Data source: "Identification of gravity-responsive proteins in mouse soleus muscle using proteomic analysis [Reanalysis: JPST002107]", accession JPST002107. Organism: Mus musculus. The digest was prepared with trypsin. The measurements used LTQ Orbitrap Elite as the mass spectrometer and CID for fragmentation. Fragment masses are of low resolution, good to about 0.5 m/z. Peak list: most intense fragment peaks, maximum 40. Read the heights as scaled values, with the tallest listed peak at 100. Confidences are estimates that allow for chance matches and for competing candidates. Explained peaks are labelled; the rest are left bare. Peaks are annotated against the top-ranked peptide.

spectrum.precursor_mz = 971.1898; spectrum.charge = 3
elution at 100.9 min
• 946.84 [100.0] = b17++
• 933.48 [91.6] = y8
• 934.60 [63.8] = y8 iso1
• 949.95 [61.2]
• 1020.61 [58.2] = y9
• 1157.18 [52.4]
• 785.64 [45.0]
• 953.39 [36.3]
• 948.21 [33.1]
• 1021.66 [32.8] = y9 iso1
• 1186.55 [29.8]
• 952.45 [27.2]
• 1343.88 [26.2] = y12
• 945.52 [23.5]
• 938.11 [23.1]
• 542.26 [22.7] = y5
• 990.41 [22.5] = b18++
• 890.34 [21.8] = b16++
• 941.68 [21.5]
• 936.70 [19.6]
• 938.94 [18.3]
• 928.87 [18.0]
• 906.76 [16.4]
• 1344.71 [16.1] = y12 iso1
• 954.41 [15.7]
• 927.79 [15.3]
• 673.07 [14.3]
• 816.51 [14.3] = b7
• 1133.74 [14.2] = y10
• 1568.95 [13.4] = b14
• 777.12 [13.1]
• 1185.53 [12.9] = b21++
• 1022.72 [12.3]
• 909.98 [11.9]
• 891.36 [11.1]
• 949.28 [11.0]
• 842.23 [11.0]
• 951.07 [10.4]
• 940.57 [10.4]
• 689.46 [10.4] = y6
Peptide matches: {"YSPNIR[Methyl]APPPIAYNPLLSPFFPQAAR": "35%"}
Precursor neutral mass: 2910.548 Da